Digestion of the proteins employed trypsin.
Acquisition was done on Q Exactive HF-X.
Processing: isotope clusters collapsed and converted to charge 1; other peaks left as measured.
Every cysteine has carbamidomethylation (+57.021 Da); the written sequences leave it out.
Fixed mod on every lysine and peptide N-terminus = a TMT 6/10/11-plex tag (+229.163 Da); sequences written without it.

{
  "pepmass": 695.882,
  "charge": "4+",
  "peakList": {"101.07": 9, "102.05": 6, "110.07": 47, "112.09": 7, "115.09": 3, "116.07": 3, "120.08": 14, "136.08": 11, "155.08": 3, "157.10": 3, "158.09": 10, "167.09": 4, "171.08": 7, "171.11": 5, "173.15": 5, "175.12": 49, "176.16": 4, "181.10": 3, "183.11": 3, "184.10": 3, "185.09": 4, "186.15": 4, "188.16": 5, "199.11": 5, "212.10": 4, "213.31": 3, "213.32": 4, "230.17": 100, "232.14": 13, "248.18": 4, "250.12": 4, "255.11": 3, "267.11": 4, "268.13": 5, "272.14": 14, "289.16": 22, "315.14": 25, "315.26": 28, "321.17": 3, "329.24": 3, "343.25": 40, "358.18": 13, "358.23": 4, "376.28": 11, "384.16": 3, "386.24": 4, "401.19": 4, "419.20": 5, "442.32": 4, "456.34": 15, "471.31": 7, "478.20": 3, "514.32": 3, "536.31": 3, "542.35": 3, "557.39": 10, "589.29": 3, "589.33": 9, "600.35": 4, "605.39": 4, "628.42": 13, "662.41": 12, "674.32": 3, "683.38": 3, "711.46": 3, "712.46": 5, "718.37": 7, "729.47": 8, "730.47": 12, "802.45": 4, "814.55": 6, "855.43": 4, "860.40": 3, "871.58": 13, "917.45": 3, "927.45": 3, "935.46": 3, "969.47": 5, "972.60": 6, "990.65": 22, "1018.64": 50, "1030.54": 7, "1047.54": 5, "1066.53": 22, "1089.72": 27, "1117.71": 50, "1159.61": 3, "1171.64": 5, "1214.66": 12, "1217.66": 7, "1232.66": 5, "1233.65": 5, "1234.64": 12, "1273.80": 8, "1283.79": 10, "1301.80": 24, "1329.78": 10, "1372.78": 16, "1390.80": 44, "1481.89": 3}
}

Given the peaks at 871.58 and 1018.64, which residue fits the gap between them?
Gap: 147.06 | Match: phenylalanine (F) | Residue mass: 147.07

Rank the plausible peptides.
{"GLGKGFVPSPTSQPGGHESLVDR": "secure"}

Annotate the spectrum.
Imm-Q (101.07) | Imm-E (102.05) | Imm-H (110.07) | Imm-R-NH3 (112.09) | Imm-F (120.08) | y1-NH3 (158.09) | y1 (175.12) | internal PGG (212.10) | tag ion (230.17) | y2-H2O (272.14) | internal PGGHE (478.20) | y5 (589.33) | y6 (718.37) | b4 (814.55) | y7 (855.43) | b5 (871.58) | y9 (969.47) | a6 (990.65) | b6 (1018.64) | y10 (1066.53) | a7 (1089.72) | b7 (1117.71) | a9 (1273.80) | b9-H2O (1283.79) | b9 (1301.80) | b11-H2O (1481.89)

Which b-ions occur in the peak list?
b4, b5, b6, b7 and b9.

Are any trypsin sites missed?
Missed cleavage count: 1; located after K4.